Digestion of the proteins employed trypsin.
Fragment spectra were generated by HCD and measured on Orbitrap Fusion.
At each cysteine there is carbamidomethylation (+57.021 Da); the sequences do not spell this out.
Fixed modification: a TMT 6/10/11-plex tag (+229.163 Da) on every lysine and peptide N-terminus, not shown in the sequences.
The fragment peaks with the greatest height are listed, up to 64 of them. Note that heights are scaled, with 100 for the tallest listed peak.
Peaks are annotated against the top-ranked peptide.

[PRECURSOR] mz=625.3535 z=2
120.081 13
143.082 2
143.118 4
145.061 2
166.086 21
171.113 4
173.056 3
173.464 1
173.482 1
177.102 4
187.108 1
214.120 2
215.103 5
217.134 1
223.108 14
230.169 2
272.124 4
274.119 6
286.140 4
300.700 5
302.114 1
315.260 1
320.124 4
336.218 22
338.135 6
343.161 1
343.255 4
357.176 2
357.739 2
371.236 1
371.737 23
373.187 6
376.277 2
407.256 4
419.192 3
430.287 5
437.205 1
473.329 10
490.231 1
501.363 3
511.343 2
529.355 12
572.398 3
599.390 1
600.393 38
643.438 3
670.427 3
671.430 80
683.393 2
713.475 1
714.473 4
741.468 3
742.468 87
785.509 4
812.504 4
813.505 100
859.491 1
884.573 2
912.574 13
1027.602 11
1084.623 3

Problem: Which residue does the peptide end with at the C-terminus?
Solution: F (phenylalanine).

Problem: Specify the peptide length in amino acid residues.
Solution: It contains 11 residues.

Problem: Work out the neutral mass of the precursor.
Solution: The expression (m/z − 1.00728) × 2 evaluates to 1248.692 Da.

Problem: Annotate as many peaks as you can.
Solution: 166.086 [y1 +F]; 223.108 [y2 +G]; 338.135 [y3 +D]; 437.205 [y4 +V]; 343.255 [b1 +L]; 430.287 [b2 +S]; 529.355 [b3 +V]; 600.393 [b4 +A]; 671.430 [b5 +A]; 742.468 [b6 +A]; 813.505 [b7 +A]; 912.574 [b8 +V]; 1027.602 [b9 +D]; 1084.623 [b10 +G]; 320.124 [y3-H2O]; 419.192 [y4-H2O]; 490.231 [y5-H2O]; 511.343 [b3-H2O]; 315.260 [a1]; 501.363 [a3]; 572.398 [a4]; 643.438 [a5]; 714.473 [a6]; 785.509 [a7]; 884.573 [a8]; 143.082 [int(AA)]; 143.118 [int(VA-CO)]; 145.061 [int(DG-CO)]; 171.113 [int(VA)]; 173.056 [int(DG)]; 187.108 [int(SV)]; 214.120 [int(AAA)]; 215.103 [int(VD)]; 272.124 [int(VDG)]; 286.140 [int(AVD)]; 343.161 [int(AVDG)]; 357.176 [int(AAVD)]; 120.081 [imm. F]; 230.169 [intact tag]

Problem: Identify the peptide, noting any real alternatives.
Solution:
* LSVAAAAVDGF, 99%